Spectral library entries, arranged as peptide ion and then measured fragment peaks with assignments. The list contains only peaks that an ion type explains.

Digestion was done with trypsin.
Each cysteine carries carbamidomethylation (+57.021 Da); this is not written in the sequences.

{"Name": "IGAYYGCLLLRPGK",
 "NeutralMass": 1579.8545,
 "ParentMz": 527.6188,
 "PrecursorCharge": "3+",
 "peak_list": [[301.183, 39, "y3"], [440.257, 12, "y4-NH3"], [457.281, 45, "y4"], [494.204, 13, "internal YGCL"], [570.365, 67, "y5"], [588.827, 43, "y10^2"], [683.450, 78, "y6"], [796.538, 44, "y7"], [956.581, 10, "y8"], [1013.589, 78, "y9"], [1176.645, 70, "y10"], [1339.707, 41, "y11"], [1410.761, 87, "y12"], [1467.771, 100, "y13"]]}
Confidence: secure, 99%